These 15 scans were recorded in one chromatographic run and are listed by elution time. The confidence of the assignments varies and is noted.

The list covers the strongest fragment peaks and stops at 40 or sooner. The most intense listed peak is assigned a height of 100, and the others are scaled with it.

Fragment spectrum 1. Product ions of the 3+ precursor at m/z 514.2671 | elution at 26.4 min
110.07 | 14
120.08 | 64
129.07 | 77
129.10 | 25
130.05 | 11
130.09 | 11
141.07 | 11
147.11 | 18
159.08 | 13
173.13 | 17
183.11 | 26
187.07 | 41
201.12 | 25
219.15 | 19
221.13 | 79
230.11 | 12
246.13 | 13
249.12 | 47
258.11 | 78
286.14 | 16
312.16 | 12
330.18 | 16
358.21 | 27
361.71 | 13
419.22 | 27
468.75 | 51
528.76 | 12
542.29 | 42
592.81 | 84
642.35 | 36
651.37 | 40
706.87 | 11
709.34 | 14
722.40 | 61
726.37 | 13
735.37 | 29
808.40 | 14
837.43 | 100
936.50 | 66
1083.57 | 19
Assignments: y1 147.11, y3 358.21, y5 651.37, y6 722.40, y6++ 361.71, y7 837.43, y7++ 419.22, y8 936.50, y8++ 468.75, y9 1083.57, y9++ 542.29, y10++ 592.81, y11++ 642.35, y12++ 706.87, y13++ 735.37, b2 129.07, b3 258.11, y1-H2O 129.10, y1-NH3 130.09, y13-H2O++ 726.37, a3 230.11, GE-CO internal 159.08, VT-CO internal 173.13, VT-H2O internal 183.11, GE internal 187.07, VT internal 201.12, TF-CO internal 221.13, TF internal 249.12, GEV internal 286.14, immonium H 110.07, immonium F 120.08
Best match: AGEVTFVDAHRPNK (near certain, 99%)
Modified residues: none; Cleavages seen: 11 of 13; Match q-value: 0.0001; Protein: Serine/arginine-rich splicing factor 5 (srsf5a, A0A671YNW8); Measured neutral mass: 1539.779 Da

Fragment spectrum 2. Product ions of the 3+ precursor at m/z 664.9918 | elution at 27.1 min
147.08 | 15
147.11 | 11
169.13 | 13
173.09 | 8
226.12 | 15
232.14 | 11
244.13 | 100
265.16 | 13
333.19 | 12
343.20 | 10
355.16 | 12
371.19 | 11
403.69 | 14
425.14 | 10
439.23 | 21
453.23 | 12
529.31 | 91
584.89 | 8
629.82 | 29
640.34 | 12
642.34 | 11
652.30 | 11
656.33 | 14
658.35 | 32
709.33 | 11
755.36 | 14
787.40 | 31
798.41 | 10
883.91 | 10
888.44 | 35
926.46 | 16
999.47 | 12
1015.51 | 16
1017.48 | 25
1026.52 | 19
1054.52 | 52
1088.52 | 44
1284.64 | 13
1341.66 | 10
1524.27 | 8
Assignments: y1 147.11, y6++ 403.69, y7++ 453.23, b9 1088.52, y7-NH3 888.44
Best match: ELHFANM[Oxidation]KTVDC[Carbamidomethyl]VERK (toss-up, 50%) or QEELADC[Carbamidomethyl]LQSTVC[Carbamidomethyl]RRK (long shot, 5%)
Another sequence also explains some of the peaks.
Measured neutral mass: 1991.954 Da

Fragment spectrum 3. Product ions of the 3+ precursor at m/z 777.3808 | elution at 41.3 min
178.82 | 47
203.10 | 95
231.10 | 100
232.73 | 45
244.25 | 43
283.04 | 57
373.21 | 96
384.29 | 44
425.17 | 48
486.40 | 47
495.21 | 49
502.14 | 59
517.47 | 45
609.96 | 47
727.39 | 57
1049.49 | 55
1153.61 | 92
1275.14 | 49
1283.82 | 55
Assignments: y3 373.21, y11 1153.61, b2 231.10, a2 203.10
Best match: TEEGESSVETKPISPVSEAPEK (toss-up, 60%)
Measured neutral mass: 2329.121 Da

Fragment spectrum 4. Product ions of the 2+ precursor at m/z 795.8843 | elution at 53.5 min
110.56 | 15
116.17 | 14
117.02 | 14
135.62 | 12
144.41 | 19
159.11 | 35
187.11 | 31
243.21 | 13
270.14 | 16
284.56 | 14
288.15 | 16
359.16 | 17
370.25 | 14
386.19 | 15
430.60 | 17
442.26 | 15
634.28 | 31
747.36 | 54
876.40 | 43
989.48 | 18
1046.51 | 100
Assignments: y5 634.28, y6 747.36, y7 876.40, y8 989.48, y9 1046.51, b2 187.11, b3 288.15, b3-H2O 270.14, a2 159.11, TEQ internal 359.16
Best match: SVTEQGLELSNEER (near certain, 99%)
Modified residues: none; Cleavages seen: 7 of 13; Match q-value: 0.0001; Protein: Tyrosine 3-monooxygenase/tryptophan 5-monooxygenase activation protein beta (YWHAB, A0A671UQC4); Measured neutral mass: 1589.754 Da

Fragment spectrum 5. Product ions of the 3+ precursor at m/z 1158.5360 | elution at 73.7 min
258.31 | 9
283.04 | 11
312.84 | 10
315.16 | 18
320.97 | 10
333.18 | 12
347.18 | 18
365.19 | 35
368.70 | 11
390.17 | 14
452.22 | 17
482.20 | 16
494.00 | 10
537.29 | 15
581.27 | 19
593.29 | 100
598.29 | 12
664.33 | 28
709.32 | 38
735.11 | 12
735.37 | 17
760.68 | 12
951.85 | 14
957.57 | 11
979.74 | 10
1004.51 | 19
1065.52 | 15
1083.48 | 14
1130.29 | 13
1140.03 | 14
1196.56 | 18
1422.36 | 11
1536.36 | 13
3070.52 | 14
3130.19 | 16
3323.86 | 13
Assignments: y3 333.18, y5 593.29, y6 664.33, y7 735.37, y11 1065.52, y12 1196.56, b3 365.19, b4 452.22, b5 581.27, b6 709.32, b9 1004.51, y3-H2O 315.16, b3-H2O 347.18, PYE internal 390.17, HSEQ internal 482.20
Best match: NIHSEQPVVSQEYTDNGHEIMGSSVAAPYEGK (very likely, 90%)
Modified residues: none; Cleavages seen: 11 of 31; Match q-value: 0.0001; Protein: Paraoxonase (LOC115567495, A0A671TVX3); Measured neutral mass: 3472.586 Da

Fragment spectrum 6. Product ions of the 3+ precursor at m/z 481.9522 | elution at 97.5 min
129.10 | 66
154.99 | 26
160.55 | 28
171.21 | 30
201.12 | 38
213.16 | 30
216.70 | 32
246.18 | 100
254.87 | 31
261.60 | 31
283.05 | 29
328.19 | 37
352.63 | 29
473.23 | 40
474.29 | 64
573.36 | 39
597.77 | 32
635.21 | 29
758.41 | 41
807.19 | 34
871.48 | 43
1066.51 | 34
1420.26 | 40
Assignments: y2 246.18, y4 474.29, y5 573.36, b5 473.23, b8 758.41, b9 871.48, y1-H2O 129.10, VLD internal 328.19
Best match: KGAESLTALVLDVK (very likely, 90%)
Modified residues: none; Cleavages seen: 5 of 13; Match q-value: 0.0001; Protein: Thymidine phosphorylase (TYMP, A0A671W9R7); Measured neutral mass: 1442.835 Da

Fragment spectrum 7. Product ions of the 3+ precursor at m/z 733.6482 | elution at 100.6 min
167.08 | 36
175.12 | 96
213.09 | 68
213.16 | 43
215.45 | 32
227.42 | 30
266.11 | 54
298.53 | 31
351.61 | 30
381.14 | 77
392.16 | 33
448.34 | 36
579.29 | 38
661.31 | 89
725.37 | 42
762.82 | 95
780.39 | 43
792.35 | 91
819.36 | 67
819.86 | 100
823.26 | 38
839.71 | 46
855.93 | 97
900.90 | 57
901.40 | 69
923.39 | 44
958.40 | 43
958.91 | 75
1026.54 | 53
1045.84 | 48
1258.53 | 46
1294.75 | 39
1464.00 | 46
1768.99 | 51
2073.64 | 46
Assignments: y1 175.12, y5 661.31, y6 792.35, y7 923.39, y12++ 762.82, y13++ 819.36, y14++ 900.90, y15++ 958.40, b3-H2O 266.11, b4-H2O 381.14, b8-NH3 901.40, b11-H2O 1258.53, PD internal 213.09, y13++ 13C 819.86, y15++ 13C 958.91
Best match: EGPDYLSRDENMMDELER (very likely, 90%)
Modified residues: none; Cleavages seen: 8 of 17; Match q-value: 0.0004; Protein: Phosphorylase b kinase regulatory subunit (PHKB, A0A671TP95); Measured neutral mass: 2197.923 Da

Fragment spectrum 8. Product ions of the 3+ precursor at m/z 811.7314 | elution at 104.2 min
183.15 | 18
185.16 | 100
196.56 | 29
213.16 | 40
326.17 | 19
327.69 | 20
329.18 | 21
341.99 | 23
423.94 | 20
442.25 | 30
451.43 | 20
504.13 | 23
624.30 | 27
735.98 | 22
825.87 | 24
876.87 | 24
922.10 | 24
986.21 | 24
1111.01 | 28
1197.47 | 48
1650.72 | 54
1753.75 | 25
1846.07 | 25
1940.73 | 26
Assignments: y5 624.30, y13 1650.72, y13++ 825.87, y19++ 1111.01, b2 213.16, a2 185.16
Best match: VIAEGVITPHEYEEEIAQYDK (toss-up, 60%)
Measured neutral mass: 2432.172 Da

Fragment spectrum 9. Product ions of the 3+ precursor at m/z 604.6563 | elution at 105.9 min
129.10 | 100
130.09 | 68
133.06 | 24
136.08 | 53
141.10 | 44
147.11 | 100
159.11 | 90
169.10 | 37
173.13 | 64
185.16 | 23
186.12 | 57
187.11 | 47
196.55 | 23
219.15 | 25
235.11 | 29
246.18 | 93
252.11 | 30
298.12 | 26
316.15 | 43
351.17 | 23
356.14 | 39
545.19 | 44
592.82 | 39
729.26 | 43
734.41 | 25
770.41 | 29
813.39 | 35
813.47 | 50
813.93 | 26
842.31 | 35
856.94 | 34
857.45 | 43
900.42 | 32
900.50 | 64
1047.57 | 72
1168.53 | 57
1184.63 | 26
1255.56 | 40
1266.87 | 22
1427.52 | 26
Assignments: y1 147.11, y2 246.18, y3++ 173.13, y7 813.47, y8 900.50, y9 1047.57, y10 1184.63, y10++ 592.82, y15++ 856.94, b2 187.11, y1-H2O 129.10, y1-NH3 130.09, b2-H2O 169.10, a2 159.11, FS internal 235.11, NH internal 252.11, SLD internal 316.15, VNH internal 351.17, PEE internal 356.14, y15++ 13C 857.45
Best match: VSLDVNHFSPEELVVK (near certain, 99%)
Modified residues: none; Cleavages seen: 9 of 15; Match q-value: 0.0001; Protein: Heat shock protein beta-1 (HSPB1, A0A671TS34); Measured neutral mass: 1810.947 Da

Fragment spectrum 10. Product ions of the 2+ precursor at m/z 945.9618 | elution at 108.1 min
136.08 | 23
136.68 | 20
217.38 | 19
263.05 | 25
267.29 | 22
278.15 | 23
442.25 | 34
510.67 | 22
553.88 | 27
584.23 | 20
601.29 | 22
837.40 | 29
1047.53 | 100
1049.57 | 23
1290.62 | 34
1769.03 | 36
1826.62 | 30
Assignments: y2 278.15, y7 837.40, y9 1047.53, y11 1290.62, b6 601.29
Best match: IFGPGENEPLSLEETMK (very likely, 90%)
Modified residues: none; Cleavages seen: 4 of 16; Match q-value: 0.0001; Protein: 5-oxoprolinase, ATP-hydrolysing (OPLAH, A0A671WEW8); Measured neutral mass: 1889.909 Da

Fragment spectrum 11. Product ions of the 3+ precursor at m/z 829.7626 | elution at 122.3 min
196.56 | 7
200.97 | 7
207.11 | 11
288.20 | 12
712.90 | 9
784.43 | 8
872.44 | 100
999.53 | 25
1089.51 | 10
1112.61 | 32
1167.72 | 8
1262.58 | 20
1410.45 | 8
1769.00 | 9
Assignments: y2 288.20, y7 872.44, y11 1262.58, b7 784.43, b9 999.53, b10 1112.61, a2 207.11
Best match: SFVISHITNILSSSEPETQELR (very likely, 90%)
Modified residues: none; Cleavages seen: 6 of 21; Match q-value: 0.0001; Protein: Vitellogenin domain-containing protein (apobb.1, A0A671W882); Measured neutral mass: 2486.266 Da

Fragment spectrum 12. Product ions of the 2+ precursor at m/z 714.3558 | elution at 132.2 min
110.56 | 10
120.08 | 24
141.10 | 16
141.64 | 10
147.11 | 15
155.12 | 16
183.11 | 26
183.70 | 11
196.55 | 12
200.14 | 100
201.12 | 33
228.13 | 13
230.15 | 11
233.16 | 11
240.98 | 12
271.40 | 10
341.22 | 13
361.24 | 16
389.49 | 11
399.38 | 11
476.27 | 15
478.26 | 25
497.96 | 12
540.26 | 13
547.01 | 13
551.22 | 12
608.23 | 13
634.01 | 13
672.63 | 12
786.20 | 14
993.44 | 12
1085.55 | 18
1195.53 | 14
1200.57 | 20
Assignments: y1 147.11, y3 361.24, y4 476.27, y9 1085.55, y10 1200.57, b2 228.13, y2-H2O 230.15, a2 200.14, immonium F 120.08
Best match: NLDFDTFVDLTK (very likely, 90%)
Modified residues: none; Cleavages seen: 5 of 11; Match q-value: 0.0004; Measured neutral mass: 1426.697 Da

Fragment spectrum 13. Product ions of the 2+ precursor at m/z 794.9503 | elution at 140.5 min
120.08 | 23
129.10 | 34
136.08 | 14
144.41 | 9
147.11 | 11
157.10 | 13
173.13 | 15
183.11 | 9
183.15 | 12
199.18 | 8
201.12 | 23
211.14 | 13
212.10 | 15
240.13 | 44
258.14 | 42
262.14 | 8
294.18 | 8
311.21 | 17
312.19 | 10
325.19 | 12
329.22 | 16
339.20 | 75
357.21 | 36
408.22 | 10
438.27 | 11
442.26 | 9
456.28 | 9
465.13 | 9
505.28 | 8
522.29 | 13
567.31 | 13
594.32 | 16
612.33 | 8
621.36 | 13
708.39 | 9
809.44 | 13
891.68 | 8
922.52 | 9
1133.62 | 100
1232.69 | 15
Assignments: y1 147.11, y2 262.14, y4 522.29, y5 621.36, y6 708.39, y7 809.44, y8 922.52, y10 1133.62, y10++ 567.31, y11 1232.69, b2 157.10, b3 258.14, b4 357.21, b5 456.28, b3-H2O 240.13, b4-H2O 339.20, b5-H2O 438.27, a2 129.10, a4 329.22, VT-CO internal 173.13, VT-H2O internal 183.11, VT internal 201.12, PN internal 212.10, PNL internal 325.19, immonium F 120.08
Best match: GVTVVPNLTSVLFDK (near certain, 99%)
Modified residues: none; Cleavages seen: 11 of 14; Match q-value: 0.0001; Protein: Cytochrome P450, family 2, subfamily P, polypeptide 6 (LOC115591593, A0A671V956); Measured neutral mass: 1587.886 Da

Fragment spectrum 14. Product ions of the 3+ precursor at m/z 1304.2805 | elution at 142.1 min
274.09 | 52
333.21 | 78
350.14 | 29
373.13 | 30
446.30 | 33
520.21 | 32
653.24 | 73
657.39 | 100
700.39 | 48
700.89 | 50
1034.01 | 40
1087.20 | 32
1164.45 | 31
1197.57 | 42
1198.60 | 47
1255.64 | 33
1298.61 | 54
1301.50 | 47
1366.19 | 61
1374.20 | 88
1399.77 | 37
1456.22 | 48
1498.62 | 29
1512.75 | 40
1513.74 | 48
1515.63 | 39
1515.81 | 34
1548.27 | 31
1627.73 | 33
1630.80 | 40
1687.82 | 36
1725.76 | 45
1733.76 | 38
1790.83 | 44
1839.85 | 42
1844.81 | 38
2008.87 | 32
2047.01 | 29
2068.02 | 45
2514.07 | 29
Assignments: y3 333.21, y4 446.30, y6 657.39, y12 1399.77, y12++ 700.39, y17++ 1034.01, y20++ 1198.60, y23++ 1374.20, y25++ 1512.75, y26++ 1548.27, b6 653.24, b10 1164.45, b11 1301.50, b13 1515.63, b16 1844.81, b27++ 1627.73, b4-H2O 373.13, b5-H2O 520.21, b13-NH3 1498.62, precursor-NH3+++ 1298.61, DSF internal 350.14, y12++ 13C 700.89
Best match: STDSFDYANYHTISEIYNFQDMLVRENPNLVSK (very likely, 90%)
Modified residues: none; Cleavages seen: 11 of 32; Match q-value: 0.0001; Protein: Carboxypeptidase A1 (CPA1, A0A671V097); Measured neutral mass: 3909.820 Da

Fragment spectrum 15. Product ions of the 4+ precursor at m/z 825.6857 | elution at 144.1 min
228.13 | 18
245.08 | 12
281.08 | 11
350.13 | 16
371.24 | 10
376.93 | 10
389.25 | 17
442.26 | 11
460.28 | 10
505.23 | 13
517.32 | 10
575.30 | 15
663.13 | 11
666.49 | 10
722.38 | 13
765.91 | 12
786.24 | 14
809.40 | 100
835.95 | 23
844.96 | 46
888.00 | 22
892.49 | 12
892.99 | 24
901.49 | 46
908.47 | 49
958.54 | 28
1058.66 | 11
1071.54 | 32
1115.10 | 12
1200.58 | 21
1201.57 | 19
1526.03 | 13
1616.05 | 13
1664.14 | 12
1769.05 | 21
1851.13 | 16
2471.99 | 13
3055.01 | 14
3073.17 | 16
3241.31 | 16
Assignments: y4 460.28, y5 575.30, y6 722.38, y7 809.40, y8 908.47, y9 1071.54, y10 1200.58, b3 389.25, b13++ 765.91, b15++ 844.96, b16++ 901.49, b20++ 1115.10, y4-H2O 442.26, b3-H2O 371.24, b15-H2O++ 835.95, b16-H2O++ 892.49, b16-NH3++ 892.99, IN internal 228.13, DE internal 245.08, SFD internal 350.13, FDEL internal 505.23
Best match: KFIYTDVAPRPELASLINAEYVSFDELAK (very likely, 90%)
Modified residues: none; Cleavages seen: 11 of 28; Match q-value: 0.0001; Protein: Glyoxylate reductase/hydroxypyruvate reductase (grhprb, A0A671UDP4); Measured neutral mass: 3298.714 Da

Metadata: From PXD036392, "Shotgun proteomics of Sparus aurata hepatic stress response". Derived from Sparus aurata. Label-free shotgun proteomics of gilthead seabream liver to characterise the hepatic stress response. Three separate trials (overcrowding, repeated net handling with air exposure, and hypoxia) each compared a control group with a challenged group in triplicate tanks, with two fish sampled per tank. Recorded for this sample: material: liver; trial: overcrowding; time: 54 days. Proteolytic enzyme: trypsin. Spectrometer: Q Exactive.